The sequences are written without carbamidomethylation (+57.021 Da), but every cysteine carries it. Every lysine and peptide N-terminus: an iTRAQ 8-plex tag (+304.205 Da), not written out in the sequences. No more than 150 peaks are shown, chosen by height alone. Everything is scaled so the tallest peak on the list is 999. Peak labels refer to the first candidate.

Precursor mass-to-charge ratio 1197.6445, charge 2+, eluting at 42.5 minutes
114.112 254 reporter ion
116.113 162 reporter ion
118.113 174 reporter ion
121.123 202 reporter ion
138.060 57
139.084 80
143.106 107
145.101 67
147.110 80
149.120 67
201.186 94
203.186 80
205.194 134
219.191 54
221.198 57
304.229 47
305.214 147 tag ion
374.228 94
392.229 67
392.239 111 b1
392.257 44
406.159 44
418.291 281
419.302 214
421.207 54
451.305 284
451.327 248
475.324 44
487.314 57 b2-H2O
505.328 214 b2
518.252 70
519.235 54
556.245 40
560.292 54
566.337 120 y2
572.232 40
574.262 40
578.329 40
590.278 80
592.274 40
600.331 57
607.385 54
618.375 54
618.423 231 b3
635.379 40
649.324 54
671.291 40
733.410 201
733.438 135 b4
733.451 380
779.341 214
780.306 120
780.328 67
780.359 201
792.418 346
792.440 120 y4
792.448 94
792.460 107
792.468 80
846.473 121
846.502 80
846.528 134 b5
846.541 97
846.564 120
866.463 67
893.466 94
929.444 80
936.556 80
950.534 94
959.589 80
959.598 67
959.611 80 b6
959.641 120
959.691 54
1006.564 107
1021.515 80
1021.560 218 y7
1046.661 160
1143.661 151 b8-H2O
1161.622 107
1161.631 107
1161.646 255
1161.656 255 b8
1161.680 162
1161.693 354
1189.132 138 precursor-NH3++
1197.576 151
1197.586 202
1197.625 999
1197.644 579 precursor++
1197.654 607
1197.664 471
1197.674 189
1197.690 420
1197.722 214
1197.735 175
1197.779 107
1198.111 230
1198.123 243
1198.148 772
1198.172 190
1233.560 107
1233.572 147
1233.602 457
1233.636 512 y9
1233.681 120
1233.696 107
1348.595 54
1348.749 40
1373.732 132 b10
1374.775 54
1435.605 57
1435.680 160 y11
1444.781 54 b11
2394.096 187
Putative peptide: SLLDIISDPDAGTPEDK
Estimated confidence: almost certain, 99%
Chemical formula: C90[13C]14H172N24[15N]2O37
Bonds covered: 11 of 16
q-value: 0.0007
Source protein: Sec1 family domain containing 1 (SCFD1, A0ABI7YZY4)
Position in protein: 436-452
Observed mass: 2393.274 Da
Stretches of unproven order: S7-D8, P9-D10, G12-T13, P14-E15, D16-K17

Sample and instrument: Sample from Felis catus. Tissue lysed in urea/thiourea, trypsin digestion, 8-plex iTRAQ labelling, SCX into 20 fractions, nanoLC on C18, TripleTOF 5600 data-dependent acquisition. Experimental condition: time: 7 days post-infection. Protease for the digest: trypsin. What were the spectra measured on? TripleTOF 5600.